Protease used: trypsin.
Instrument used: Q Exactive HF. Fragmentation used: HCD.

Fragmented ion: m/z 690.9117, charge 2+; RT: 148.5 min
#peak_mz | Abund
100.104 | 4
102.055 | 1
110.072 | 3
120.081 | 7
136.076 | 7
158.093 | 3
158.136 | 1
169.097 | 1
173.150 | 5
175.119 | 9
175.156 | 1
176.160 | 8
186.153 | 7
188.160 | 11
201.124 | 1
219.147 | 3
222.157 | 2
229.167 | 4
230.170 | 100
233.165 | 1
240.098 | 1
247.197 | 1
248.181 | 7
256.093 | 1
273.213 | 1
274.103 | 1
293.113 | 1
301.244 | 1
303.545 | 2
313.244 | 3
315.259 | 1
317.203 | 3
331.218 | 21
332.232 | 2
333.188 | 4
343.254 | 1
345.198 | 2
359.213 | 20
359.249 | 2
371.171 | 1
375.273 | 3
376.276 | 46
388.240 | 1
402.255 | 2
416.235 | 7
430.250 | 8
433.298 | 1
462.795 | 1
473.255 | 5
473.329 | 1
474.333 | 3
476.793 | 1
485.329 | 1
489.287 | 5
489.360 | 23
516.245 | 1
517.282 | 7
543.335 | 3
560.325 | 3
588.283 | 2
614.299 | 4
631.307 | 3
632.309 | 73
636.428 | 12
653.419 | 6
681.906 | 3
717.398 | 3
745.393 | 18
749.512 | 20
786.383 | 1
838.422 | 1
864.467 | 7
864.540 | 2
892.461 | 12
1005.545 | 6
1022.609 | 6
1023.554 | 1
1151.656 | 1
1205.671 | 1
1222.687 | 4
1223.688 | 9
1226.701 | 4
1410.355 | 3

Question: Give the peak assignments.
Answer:
  230.170 cleaved tag
  632.309 b4
  376.276 y1
  489.360 y2
  331.218 a1
  359.213 b1
  749.512 y4
  745.393 b5
  892.461 b6
  636.428 y3
  517.282 b3
  120.081 immonium F
  416.235 b2
  864.467 a6
  1005.545 b7
  1022.609 y7
  489.287 a3
  614.299 b4-H2O
  681.906 parent-H2O^2
  717.398 a5
  359.249 y1-NH3
  864.540 y5
  256.093 internal GTD-H2O
  388.240 a2
  102.055 immonium E
  274.103 internal GTD

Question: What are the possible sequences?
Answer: (tmt)-EGTDLFLK(tmt), probability 99%

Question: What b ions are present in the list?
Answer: b1, b2, b3, b4, b5, b6 and b7.

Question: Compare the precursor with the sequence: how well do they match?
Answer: theoretical_mz=690.9106; error=+1.6 ppm.